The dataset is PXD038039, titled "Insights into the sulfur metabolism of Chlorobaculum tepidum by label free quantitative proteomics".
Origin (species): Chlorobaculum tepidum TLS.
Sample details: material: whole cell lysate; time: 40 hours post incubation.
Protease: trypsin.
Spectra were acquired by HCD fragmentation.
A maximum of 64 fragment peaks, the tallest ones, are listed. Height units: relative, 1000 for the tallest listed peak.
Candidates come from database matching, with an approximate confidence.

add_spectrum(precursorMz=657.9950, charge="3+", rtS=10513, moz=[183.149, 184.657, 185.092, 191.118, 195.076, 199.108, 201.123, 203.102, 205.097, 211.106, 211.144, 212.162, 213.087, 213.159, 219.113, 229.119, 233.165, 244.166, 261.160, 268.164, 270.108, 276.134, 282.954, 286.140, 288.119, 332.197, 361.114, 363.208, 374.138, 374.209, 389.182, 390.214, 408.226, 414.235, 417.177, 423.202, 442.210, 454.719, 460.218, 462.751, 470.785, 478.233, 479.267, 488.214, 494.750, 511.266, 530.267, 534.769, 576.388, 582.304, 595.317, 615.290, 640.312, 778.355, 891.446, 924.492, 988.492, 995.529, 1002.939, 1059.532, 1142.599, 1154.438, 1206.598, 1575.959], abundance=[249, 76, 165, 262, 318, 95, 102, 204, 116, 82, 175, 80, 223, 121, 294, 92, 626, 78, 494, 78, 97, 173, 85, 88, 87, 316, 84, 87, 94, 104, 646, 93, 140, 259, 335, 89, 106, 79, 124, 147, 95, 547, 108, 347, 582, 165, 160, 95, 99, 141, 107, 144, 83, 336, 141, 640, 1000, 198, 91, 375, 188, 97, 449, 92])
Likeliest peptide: ETGFAFLFAPLYHPSM(ox)K
Certainty: 0.99
Next best: none
Theoretical neutral mass: 1970.9601 Da | Precursor error: +1.6 ppm | Bond coverage: 8 of 16 | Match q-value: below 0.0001 | From protein: Anthranilate phosphoribosyltransferase (trpD, Q8KC17) | Location: 144-160 | Organism: Chlorobaculum tepidum | Order taken from the database: E1-G3, F4-L7, P14-K17
Peak labels:
478.23,y4
615.29,y5
778.36,y6
891.45,y7
988.49,y8
494.75,y8(2+)
1059.53,y9
530.27,y9(2+)
1206.60,y10
288.12,b3
414.24,y4-CH4SO
460.22,y4-H2O
924.49,y8-CH4SO
462.75,y8-CH4SO(2+)
995.53,y9-CH4SO
1142.60,y10-CH4SO
213.09,b2-H2O
270.11,b3-H2O
417.18,b4-H2O
488.21,b5-H2O
203.10,a2
276.13,internal GFA
332.20,internal AFL
374.21,internal PLY
408.23,internal FLF
423.20,internal GFAF
479.27,internal FAFL
511.27,internal PLYH